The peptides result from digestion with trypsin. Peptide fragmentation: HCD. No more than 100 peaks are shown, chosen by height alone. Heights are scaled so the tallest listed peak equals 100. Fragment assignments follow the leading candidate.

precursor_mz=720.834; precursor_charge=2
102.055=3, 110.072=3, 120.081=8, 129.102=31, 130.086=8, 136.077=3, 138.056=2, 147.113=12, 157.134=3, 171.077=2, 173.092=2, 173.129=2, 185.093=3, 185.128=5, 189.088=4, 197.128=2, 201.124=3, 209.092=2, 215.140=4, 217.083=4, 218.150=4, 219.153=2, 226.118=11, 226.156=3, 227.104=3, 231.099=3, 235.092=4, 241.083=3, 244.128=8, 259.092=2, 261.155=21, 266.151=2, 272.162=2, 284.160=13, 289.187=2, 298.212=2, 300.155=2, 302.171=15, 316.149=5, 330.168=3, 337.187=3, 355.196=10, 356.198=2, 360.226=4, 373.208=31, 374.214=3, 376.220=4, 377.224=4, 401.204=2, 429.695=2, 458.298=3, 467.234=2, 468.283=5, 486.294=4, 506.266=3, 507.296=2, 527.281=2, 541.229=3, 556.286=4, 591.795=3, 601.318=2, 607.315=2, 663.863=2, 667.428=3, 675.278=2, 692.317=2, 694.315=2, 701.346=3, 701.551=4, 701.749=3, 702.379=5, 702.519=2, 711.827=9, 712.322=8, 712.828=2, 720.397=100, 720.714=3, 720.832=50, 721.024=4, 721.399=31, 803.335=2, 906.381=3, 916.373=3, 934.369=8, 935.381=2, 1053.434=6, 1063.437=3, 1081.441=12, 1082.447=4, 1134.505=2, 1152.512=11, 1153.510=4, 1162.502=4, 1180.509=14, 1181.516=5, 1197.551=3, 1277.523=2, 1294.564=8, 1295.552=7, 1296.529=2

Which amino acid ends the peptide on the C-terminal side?
Lysine, K.

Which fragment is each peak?
  102.06 a1
  120.08 immonium F
  129.10 y1-H2O
  130.09 y1-NH3
  147.11 y1
  231.10 a2
  241.08 b2-H2O
  244.13 y2-NH3
  259.09 b2
  261.16 y2
  360.23 y3
  507.30 y4
  541.23 b8²⁺
  591.80 y9²⁺
  675.28 b5
  711.83 parent-H2O²⁺
  712.32 parent-H2O²⁺ 13C
  712.83 parent-H2O²⁺ 13C2
  720.83 parent²⁺
  803.34 b6
  906.38 a7
  916.37 b7-H2O
  934.37 b7
  1063.44 b8-H2O
  1081.44 b8
  1082.45 b8 13C
  1152.51 a9
  1153.51 a9 13C
  1162.50 b9-H2O
  1180.51 b9
  1181.52 b9 13C
  1277.52 b10-NH3
  1294.56 b10

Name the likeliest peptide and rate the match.
1) EEEMRQMFVNK, 0.99

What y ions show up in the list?
y1, y2, y3, y4 and y9.

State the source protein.
Septin-8 (SEPTIN8, Q92599), residues 341 to 351.